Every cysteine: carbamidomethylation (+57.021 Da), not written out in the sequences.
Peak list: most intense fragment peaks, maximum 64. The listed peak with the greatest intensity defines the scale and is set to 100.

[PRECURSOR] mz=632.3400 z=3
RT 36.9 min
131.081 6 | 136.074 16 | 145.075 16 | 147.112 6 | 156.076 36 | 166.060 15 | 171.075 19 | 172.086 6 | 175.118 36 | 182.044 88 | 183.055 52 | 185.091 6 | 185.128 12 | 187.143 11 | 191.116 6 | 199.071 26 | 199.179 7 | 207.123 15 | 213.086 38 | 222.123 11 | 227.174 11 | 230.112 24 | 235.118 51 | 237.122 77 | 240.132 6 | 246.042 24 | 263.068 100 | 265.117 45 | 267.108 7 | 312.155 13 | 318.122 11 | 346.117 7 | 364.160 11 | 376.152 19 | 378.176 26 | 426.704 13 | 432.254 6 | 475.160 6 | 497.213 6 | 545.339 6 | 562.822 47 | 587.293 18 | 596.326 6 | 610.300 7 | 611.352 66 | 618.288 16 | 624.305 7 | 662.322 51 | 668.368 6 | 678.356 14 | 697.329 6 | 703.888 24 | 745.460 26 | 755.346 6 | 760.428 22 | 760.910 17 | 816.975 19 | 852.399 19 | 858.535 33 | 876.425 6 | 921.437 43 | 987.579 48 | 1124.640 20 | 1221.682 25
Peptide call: DM(+15.99)LLANPHELSLLKER
Posterior probability: 99%
Competing matches: nothing close
Precursor error: -0.0 ppm; Cleavages seen: 12 of 15; Protein match: Protein DDI1 homolog 2 (DDI2, Q5TDH0); Protein positions: 140-155; Neutral mass: 1893.998 Da
Assigned peaks: 175.118: y1, 199.071: b2-CH4SO, 263.068: b2, 312.155: b3-CH4SO, 364.160: int PHE, 376.152: b3, 432.254: y3, 545.339: y4, 562.822: y9^2+, 611.352: y10^2+, 668.368: y11^2+, 703.888: y12^2+, 745.460: y6, 760.428: y13^2+, 816.975: y14^2+, 858.535: y7, 987.579: y8, 1124.640: y9, 1221.682: y10

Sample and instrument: Derived from Homo sapiens. Recorded for this sample: material: lung tissue; clinical group: adjacent non-tumor lung; method: label-free LC-MS/MS, Q Exactive, basic reversed-phase fractionation; fraction: bRPLC fraction 02. Digestion was done with trypsin. For these spectra the fragmentation method was HCD.